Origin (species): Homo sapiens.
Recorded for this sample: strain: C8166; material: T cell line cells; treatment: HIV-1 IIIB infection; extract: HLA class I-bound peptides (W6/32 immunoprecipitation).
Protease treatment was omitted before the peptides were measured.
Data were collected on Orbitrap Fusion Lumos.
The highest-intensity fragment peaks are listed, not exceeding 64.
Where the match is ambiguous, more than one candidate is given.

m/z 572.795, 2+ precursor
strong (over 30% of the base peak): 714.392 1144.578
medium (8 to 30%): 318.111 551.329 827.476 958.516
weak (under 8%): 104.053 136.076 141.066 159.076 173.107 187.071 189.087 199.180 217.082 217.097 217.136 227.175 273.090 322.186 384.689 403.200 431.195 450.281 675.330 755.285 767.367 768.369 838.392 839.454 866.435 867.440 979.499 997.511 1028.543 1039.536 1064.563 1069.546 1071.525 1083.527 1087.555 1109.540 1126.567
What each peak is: imm M at 104.053, imm Y at 136.076, a2 at 159.076, b2 at 187.071, b3 at 318.111, y2 at 322.186, b7-H2O++ at 403.200, b4 at 431.195, y3 at 450.281, y4 at 551.329, y5 at 714.392, y6 at 827.476, y7 at 958.516, b8 at 979.499, y8-H2O at 1069.546, y8 at 1087.555, parent at 1144.578
Match: GEMLYTKRF
Assignment confidence: 99%
PTMs: none
Elemental formula: C52H81N13O14S
Theoretical neutral mass: 1143.5747 Da
Cleavages seen: 8 of 8
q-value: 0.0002
Protein match: Activating molecule in BECN1-regulated autophagy protein 1 (AMBRA1, Q9C0C7)
Position in protein: 932-940
Organism: Homo sapiens
Neutral mass: 1143.575 Da
Residues whose order the peaks leave open: none